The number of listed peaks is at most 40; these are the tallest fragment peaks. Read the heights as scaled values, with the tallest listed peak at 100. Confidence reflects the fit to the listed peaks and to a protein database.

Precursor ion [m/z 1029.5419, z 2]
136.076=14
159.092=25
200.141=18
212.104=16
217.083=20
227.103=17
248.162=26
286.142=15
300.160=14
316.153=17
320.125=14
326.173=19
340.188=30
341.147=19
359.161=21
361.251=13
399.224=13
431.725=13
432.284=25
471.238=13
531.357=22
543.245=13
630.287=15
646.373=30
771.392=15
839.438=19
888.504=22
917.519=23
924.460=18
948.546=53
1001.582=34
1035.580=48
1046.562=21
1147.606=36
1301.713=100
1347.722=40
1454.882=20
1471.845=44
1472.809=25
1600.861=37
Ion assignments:
y2: 248.162
y3: 361.251
y4: 432.284
y5: 531.357
y6: 646.373
y8: 888.504
y9: 1001.582
y11: 1301.713
y14: 1600.861
b4: 359.161
b3-H2O: 212.104
b4-H2O: 341.147
int(VEG): 286.142
int(SEV): 316.153
int(VEGI): 399.224
int(GINW): 471.238
W immonium: 159.092
Best candidate: AASEVEGINWLELDVAITK
How sure: near certain
PTMs: none | Molecular formula: C92H148N22O31 | Precursor error: +0.6 ppm | Cleavages seen: 10 of 18 | Residues the ladder does not order: A1-E4, E6-I8, N9-W10, E12-L13, T18-K19

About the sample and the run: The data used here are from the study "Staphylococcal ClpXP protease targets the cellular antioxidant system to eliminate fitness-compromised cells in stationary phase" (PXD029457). Species sampled: Staphylococcus aureus. Proteins were cut into peptides with trypsin. Instrument used: Orbitrap Fusion Lumos.